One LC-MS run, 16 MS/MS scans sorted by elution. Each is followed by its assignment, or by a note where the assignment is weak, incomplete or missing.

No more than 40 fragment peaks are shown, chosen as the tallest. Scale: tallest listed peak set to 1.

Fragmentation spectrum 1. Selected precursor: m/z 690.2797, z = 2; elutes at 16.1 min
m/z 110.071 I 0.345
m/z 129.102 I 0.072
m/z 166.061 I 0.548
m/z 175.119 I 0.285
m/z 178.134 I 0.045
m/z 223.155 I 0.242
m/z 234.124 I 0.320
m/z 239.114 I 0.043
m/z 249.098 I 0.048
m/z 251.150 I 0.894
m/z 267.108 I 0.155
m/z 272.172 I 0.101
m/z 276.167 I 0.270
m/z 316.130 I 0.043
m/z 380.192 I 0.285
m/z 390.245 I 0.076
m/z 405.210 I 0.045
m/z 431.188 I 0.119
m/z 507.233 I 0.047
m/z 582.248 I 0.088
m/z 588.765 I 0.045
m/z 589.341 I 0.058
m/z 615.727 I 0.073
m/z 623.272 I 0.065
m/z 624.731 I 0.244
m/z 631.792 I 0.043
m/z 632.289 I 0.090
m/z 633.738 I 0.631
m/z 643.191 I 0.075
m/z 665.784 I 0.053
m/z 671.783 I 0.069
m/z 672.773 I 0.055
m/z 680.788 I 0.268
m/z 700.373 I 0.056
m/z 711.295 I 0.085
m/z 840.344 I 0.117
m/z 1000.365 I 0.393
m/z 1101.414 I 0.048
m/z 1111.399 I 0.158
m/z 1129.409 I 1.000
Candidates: unknown
Precursor neutral mass: 1378.545 Da

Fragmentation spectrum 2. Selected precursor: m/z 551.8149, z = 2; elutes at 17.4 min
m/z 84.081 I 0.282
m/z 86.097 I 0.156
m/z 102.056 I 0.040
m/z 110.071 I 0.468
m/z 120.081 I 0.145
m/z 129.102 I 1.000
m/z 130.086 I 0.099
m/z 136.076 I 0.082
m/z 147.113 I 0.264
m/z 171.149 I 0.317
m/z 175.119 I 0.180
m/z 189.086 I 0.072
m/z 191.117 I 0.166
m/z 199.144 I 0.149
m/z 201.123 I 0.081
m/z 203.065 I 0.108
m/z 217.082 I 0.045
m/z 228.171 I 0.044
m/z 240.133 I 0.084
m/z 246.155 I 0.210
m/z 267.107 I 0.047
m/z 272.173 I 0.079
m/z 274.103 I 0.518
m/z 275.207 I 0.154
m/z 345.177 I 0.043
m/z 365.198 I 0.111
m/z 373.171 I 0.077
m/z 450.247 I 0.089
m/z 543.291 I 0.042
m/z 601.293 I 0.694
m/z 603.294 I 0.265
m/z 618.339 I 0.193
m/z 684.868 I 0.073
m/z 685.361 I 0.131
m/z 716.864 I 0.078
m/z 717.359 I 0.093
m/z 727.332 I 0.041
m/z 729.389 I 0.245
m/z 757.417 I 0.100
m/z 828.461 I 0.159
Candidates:
1. TRSDLIAAQK, 75%
2. something else, 25%
Precursor neutral mass: 1101.615 Da
Fragment annotation: 147.113 y1, 757.417 b7, 828.461 b8, 129.102 y1-H2O, 130.086 y1-NH3, 543.291 precursor-NH3^2, 84.081 K-NH3 immonium, 86.097 L/I immonium

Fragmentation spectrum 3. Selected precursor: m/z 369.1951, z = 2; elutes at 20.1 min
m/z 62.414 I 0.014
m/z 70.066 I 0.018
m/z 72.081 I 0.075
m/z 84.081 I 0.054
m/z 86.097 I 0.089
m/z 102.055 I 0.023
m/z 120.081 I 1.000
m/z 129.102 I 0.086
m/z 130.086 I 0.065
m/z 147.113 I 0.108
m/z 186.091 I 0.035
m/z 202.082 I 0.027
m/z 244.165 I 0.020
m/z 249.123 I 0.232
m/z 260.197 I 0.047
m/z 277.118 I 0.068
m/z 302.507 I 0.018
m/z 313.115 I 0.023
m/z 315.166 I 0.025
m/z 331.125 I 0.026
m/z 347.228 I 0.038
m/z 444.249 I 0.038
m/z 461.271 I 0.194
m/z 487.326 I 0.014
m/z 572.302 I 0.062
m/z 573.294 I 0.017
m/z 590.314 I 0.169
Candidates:
1. FETAAAK, 55%
2. something else, 45%
Precursor neutral mass: 736.376 Da
Fragment annotation: 147.113 y1, 461.271 y5, 590.314 y6, 277.118 b2, 129.102 y1-H2O, 130.086 y1-NH3, 444.249 y5-NH3, 572.302 y6-H2O, 573.294 y6-NH3, 249.123 a2, 315.166 int(TAAA), 84.081 K-NH3 immonium, 102.055 E immonium, 120.081 F immonium

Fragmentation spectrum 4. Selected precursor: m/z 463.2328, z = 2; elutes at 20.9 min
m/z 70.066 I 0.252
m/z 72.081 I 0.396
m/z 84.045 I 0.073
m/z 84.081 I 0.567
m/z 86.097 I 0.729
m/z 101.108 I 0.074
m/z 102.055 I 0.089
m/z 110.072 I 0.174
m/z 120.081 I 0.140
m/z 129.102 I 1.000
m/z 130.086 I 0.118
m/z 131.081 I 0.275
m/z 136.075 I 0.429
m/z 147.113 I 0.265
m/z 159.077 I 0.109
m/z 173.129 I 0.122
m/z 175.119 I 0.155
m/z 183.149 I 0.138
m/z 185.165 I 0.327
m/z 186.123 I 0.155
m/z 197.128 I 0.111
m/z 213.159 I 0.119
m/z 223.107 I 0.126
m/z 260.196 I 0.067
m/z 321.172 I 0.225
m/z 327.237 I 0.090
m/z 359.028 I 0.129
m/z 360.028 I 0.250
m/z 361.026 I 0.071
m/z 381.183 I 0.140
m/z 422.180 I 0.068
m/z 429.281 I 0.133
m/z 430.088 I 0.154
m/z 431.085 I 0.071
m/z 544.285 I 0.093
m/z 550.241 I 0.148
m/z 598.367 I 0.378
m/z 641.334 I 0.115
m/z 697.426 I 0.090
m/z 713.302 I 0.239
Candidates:
1. VLYQC[+57.0215]SR, 70%
2. something else, 30%
Precursor neutral mass: 924.451 Da
Fragment annotation: 175.119 y1, 422.180 y3, 550.241 y4, 713.302 y5, 213.159 b2, 185.165 a2, 72.081 V immonium, 84.045 Q-NH3 immonium, 86.097 L/I immonium, 136.075 Y immonium

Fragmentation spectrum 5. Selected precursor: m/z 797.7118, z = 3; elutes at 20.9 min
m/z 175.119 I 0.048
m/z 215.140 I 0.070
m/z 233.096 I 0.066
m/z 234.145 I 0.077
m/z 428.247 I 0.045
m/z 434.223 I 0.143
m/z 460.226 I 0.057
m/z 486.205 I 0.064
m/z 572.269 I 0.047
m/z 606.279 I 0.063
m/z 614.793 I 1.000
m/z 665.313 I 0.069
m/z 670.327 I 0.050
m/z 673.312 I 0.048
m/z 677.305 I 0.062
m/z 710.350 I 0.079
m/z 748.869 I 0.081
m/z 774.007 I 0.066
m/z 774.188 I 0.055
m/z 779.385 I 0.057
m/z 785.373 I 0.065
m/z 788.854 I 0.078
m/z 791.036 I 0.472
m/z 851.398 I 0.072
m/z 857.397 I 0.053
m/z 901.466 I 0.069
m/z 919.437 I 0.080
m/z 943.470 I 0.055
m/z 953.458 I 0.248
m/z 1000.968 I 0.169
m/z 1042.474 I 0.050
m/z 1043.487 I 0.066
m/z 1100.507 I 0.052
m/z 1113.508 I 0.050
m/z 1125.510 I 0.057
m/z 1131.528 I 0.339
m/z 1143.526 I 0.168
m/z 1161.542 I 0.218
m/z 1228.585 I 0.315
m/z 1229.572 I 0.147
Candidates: no peptide assigned
Precursor neutral mass: 2390.114 Da

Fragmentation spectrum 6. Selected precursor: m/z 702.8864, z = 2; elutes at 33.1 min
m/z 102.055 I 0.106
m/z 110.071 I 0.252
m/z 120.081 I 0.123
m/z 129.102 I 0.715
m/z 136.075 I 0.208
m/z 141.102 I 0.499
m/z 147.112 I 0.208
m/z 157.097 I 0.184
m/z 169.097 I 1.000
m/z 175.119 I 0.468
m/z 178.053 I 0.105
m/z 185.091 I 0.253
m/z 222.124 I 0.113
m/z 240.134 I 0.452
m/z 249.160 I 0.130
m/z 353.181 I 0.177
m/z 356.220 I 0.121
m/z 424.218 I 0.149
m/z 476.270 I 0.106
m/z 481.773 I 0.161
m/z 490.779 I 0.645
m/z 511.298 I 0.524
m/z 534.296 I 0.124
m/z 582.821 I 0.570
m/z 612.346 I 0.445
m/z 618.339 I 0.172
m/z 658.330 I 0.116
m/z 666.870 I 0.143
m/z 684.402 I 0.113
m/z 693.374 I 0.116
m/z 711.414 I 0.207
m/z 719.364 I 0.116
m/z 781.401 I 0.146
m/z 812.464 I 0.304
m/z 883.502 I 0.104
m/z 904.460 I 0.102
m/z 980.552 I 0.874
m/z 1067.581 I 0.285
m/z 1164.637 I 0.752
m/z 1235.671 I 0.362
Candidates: no reliable match
Precursor neutral mass: 1403.758 Da

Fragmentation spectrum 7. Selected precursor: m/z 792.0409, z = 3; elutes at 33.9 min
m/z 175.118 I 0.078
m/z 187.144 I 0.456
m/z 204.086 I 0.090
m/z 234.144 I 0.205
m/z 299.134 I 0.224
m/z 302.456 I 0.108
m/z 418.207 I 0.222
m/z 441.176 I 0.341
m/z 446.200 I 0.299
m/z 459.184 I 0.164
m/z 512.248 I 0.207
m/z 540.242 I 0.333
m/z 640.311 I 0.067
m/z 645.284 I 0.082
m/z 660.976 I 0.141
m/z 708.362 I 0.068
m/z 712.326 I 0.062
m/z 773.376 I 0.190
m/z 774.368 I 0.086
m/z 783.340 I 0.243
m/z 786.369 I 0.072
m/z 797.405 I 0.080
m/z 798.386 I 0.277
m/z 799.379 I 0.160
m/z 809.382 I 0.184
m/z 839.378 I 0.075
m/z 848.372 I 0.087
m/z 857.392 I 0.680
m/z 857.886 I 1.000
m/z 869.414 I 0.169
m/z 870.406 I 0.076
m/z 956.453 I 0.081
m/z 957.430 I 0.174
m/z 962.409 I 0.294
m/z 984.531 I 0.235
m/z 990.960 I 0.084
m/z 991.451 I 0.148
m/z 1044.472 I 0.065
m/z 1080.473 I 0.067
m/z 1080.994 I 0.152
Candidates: unknown
Precursor neutral mass: 2373.101 Da

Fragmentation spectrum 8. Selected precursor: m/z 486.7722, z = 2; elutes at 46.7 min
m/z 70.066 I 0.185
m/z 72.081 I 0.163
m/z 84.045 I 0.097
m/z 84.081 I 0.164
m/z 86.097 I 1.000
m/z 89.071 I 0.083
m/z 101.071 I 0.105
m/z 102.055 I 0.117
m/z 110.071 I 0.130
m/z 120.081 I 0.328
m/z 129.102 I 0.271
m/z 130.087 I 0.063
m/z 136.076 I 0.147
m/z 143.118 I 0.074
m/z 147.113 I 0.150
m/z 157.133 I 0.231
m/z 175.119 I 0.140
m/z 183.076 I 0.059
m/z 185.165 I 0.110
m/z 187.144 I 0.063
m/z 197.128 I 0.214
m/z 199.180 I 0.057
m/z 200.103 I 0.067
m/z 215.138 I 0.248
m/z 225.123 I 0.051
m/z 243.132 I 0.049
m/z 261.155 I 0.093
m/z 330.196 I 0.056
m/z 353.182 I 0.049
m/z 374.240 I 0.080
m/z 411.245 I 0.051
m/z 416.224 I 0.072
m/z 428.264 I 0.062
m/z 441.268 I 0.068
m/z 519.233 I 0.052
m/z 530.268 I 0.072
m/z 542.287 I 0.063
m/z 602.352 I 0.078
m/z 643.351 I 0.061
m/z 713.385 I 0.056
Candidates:
1. EIQDILNK, 85%
2. something else, 15%
Molecular formula: C42H73N11O15
Precursor neutral mass: 971.530 Da
Fragment annotation: 147.113 y1, 261.155 y2, 374.240 y3, 602.352 y5, 243.132 b2, 129.102 y1-H2O, 130.087 y1-NH3, 713.385 y6-NH3, 225.123 b2-H2O, 353.182 b3-H2O, 102.055 a1, 215.138 a2, 84.045 E-H2O immonium, 84.081 K-NH3 immonium, 86.097 L/I immonium, 101.071 Q immonium

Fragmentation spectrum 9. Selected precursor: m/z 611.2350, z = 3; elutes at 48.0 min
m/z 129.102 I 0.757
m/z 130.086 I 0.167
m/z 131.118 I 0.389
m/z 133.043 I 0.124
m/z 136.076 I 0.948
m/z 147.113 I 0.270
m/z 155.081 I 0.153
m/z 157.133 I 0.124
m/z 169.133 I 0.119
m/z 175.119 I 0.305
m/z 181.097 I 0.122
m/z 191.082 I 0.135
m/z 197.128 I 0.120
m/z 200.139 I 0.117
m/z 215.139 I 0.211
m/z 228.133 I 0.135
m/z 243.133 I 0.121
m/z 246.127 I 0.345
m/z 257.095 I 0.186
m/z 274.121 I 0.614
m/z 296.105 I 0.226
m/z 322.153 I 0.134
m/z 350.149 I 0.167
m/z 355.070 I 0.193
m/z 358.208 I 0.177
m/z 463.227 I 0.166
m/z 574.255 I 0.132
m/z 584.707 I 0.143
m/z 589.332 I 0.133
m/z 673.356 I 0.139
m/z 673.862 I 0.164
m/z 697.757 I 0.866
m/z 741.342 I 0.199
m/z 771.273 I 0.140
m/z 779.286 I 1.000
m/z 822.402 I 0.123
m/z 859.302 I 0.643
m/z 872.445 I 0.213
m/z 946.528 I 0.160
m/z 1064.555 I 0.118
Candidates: none found
Precursor neutral mass: 1830.683 Da

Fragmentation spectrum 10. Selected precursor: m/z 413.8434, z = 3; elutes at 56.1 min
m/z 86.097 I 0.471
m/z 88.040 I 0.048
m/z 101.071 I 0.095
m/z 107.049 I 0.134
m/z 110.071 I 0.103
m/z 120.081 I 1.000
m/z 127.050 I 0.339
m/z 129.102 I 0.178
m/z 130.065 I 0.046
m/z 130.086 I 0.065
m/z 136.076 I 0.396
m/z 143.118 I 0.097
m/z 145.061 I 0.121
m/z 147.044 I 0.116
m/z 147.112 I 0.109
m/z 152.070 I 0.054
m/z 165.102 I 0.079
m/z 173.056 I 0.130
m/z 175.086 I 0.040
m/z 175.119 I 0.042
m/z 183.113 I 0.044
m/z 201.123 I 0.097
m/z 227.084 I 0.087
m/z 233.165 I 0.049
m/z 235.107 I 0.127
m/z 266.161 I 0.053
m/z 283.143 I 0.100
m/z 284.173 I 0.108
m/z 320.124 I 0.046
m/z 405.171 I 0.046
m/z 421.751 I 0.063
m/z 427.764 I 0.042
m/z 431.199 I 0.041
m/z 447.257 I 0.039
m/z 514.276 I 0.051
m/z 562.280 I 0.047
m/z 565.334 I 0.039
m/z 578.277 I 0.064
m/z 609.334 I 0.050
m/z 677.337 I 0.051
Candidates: not identified
Precursor neutral mass: 1238.508 Da

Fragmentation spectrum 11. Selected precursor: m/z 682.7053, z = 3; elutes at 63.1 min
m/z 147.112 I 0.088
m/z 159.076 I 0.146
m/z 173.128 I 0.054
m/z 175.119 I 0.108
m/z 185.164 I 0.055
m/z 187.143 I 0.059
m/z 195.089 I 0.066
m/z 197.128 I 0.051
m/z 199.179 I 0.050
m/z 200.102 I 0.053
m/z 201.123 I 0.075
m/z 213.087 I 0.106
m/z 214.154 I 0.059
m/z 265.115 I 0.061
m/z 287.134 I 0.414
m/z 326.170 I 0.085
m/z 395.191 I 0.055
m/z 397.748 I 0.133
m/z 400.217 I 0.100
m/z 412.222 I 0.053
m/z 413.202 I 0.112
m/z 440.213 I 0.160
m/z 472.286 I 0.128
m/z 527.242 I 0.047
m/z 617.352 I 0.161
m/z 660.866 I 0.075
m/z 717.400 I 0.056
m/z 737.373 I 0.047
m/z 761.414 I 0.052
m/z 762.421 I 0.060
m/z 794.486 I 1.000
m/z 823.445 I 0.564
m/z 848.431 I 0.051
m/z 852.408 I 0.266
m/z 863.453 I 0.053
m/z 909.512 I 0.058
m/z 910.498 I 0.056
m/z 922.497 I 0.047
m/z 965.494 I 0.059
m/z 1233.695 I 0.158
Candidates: unknown
Precursor neutral mass: 2045.094 Da

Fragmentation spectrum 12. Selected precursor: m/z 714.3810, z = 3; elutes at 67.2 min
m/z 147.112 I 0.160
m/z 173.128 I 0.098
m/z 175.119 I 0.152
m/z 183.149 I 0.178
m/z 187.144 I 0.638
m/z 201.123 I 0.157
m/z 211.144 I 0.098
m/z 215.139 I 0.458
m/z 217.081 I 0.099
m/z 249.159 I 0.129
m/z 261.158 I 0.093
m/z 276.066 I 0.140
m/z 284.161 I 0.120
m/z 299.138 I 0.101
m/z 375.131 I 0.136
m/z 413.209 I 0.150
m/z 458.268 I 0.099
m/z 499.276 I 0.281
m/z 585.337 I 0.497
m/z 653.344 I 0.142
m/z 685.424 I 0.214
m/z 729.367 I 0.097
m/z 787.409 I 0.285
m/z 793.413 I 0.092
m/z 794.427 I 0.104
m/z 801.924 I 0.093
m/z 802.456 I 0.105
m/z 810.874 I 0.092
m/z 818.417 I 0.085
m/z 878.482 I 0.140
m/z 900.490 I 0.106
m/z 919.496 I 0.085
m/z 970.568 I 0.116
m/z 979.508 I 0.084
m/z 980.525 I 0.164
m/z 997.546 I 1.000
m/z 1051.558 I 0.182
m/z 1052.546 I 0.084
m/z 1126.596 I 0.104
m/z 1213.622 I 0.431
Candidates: no peptide assigned
Precursor neutral mass: 2140.121 Da

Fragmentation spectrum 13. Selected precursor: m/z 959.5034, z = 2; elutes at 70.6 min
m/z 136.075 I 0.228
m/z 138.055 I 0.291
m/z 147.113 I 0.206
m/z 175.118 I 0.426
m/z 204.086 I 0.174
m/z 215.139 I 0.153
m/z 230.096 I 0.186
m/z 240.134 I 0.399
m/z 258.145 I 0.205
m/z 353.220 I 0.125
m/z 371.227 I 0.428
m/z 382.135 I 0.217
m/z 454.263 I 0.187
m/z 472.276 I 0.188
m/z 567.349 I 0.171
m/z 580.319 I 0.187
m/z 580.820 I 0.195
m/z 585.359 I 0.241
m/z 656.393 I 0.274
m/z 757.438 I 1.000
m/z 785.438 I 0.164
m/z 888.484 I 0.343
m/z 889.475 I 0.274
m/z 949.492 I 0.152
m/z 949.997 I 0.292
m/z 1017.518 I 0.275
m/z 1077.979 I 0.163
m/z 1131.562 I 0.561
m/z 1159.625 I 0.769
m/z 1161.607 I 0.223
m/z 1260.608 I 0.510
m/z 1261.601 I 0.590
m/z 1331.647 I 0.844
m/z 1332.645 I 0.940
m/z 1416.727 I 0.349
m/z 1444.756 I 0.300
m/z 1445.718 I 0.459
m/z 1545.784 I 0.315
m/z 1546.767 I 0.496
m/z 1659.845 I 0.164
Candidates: unassigned
Precursor neutral mass: 1916.992 Da

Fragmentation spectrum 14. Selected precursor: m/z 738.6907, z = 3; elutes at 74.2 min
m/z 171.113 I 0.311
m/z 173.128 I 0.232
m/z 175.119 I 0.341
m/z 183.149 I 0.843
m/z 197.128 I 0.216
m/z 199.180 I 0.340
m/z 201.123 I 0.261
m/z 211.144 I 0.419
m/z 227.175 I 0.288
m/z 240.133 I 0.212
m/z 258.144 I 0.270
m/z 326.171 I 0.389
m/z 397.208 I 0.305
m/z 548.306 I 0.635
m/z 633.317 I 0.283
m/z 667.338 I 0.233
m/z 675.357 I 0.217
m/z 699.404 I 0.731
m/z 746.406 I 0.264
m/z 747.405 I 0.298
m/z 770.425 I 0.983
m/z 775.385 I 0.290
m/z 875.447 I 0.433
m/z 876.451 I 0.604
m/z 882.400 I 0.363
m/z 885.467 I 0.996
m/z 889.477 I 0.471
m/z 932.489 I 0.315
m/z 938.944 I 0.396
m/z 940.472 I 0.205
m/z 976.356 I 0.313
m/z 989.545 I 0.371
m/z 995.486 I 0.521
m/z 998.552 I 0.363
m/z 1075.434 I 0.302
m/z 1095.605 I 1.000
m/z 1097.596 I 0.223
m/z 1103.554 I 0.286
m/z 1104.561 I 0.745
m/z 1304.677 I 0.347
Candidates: none found
Precursor neutral mass: 2213.050 Da
Some peaks fit a peptide that may have been co-isolated: VASLDIELTVEER [z=2] - 171.113 b2, 175.119 y1, 258.144 b3, 633.317 y5, 746.406 y6, 875.447 y7, 1103.554 y9

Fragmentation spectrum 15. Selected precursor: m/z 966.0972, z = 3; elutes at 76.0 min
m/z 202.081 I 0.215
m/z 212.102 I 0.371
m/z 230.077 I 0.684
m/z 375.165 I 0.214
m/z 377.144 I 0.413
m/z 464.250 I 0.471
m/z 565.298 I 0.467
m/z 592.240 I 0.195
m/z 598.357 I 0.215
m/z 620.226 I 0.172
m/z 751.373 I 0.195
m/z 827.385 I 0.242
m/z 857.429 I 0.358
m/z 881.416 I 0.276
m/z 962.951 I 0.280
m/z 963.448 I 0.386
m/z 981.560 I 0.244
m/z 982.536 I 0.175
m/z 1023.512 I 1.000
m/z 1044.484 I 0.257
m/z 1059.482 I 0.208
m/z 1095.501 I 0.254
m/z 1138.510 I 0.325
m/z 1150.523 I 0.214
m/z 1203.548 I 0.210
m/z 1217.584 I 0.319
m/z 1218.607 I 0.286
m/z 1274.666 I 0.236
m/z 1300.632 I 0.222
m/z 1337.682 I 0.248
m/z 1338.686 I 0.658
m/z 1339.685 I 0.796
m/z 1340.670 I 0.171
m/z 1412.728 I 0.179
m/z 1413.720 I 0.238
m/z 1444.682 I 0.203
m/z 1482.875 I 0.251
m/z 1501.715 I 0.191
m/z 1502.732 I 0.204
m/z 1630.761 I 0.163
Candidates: no confident match
Precursor neutral mass: 2895.270 Da

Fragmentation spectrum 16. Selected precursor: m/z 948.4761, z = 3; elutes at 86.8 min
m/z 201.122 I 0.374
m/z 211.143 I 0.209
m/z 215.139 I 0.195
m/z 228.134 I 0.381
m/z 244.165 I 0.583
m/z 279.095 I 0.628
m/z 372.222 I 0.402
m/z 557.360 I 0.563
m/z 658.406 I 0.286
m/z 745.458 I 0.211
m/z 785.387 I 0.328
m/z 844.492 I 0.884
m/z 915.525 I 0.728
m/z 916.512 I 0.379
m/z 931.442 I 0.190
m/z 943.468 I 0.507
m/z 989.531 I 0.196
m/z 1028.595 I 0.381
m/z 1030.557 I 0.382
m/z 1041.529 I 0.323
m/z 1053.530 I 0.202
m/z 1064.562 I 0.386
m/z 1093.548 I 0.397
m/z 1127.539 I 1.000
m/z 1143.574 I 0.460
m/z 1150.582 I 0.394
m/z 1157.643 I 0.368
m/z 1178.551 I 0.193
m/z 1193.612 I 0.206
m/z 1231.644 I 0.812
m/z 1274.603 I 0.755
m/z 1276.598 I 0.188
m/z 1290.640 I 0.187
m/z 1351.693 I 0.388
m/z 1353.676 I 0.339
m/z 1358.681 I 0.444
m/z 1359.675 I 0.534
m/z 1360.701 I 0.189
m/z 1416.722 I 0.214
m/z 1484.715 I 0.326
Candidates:
1. WSLNLPSIDWNASQSNGDLSTPLSIK, 60%
2. something else, 40%
Precursor neutral mass: 2842.406 Da
Fragment annotation: 557.360 y5, 658.406 y6, 745.458 y7, 1030.557 y10, 1231.644 y12, 1359.675 y13, 1484.715 b13

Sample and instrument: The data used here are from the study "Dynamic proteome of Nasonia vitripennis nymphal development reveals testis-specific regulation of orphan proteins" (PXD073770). The biological material was derived from Nasonia vitripennis. The sample was digested using trypsin. Instrument | Q Exactive HF.